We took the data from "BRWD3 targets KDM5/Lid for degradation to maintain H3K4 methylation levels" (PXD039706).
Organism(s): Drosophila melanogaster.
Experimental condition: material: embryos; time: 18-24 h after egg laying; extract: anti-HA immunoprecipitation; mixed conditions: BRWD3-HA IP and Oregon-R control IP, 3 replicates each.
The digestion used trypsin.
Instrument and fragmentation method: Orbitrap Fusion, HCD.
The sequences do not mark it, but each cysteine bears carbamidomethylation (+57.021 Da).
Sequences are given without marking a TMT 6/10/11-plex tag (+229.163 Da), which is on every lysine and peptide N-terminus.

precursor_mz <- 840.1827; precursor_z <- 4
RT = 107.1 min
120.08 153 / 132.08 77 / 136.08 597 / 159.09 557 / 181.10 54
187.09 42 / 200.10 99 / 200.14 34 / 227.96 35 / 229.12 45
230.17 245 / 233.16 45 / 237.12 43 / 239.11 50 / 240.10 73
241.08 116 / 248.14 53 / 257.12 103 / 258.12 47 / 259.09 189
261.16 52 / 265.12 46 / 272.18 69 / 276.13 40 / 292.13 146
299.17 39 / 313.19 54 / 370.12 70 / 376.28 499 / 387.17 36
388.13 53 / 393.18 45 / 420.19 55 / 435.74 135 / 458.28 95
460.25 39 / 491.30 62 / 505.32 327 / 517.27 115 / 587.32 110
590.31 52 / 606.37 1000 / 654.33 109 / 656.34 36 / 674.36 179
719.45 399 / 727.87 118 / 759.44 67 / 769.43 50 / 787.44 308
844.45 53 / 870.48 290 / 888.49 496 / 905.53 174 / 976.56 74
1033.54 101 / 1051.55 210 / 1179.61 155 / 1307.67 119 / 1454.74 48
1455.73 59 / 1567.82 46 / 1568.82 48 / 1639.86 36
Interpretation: LDESLTYQQFLAQVEEEEAWITEK
Probability correct: 99%
Modifications: only the fixed ones; Formula: C146[13C]8H235N31[15N]2O50; Precursor error: -1.6 ppm; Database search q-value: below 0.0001; Protein's organism: Drosophila melanogaster; Measured neutral mass: 3356.702 Da
Peak labels:
606.37 → y3
136.08 → Imm-Y
159.09 → Imm-W
376.28 → y1
888.49 → b6
719.45 → y4
505.32 → y2
787.44 → b5
870.48 → b6-H2O
230.17 → intact tag
1051.55 → b7
259.09 → int. EE
674.36 → b4
905.53 → y5
1179.61 → b8
120.08 → Imm-F
292.13 → int. YQ
1307.67 → b9
241.08 → int. EE-H2O
517.27 → int. QQFL
587.32 → b3
257.12 → int. QQ
1033.54 → b7-H2O
200.10 → int. AQ
458.28 → b2
976.56 → y6
370.12 → int. EEE-H2O
759.44 → a5
1455.73 → b10 iso1
420.19 → int. YQQ
313.19 → int. LAQ
248.14 → int. QF-CO
388.13 → int. EEE
261.16 → int. FL
769.43 → b5-H2O
1568.82 → b11 iso1
1454.74 → b10
258.12 → int. AW
265.12 → int. TY
1567.82 → b11
229.12 → int. VE
393.18 → int. TYQ
233.16 → int. FL-CO
237.12 → int. TY-CO
276.13 → int. QF
460.25 → int. QFLA
299.17 → int. AQV
387.17 → int. EAW
656.34 → b4-H2O